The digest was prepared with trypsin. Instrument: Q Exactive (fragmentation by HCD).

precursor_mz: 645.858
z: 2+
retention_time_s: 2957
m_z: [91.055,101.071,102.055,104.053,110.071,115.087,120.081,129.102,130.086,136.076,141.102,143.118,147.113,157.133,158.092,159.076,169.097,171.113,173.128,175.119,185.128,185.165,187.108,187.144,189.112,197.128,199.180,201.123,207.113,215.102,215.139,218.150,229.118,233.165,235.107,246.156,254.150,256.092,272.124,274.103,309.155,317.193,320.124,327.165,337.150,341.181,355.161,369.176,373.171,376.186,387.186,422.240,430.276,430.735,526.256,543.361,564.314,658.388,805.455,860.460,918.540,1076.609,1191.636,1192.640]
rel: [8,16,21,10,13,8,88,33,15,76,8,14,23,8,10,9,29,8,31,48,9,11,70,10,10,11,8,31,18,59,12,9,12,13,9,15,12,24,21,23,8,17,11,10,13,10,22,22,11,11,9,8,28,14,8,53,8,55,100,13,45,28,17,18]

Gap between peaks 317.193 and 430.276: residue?
The separation is 113.083, consistent with leucine or isoleucine (L/I) at residue mass 113.084.

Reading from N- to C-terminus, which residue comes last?
Arginine, symbol R.

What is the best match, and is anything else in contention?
{"VDGTLFDILAAR": 0.99}

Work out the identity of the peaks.
mz,ion
120.081,imm F
157.133,LA-CO internal
158.092,y1-NH3+
159.076,GT internal
175.119,y1+
185.128,LA internal
187.108,a2+
187.144,TL-CO internal
197.128,TL-H2O internal
201.123,DI-CO internal
215.102,b2+
215.139,TL internal
229.118,DI internal
246.156,y2+
256.092,DGT-H2O internal
272.124,b3+
274.103,DGT internal
317.193,y3+
355.161,b4-H2O+
373.171,b4+
376.186,LFD internal
387.186,DGTL internal
430.276,y4+
543.361,y5+
658.388,y6+
805.455,y7+
918.540,y8+
1076.609,y10+
1191.636,y11+
1192.640,y11+ iso1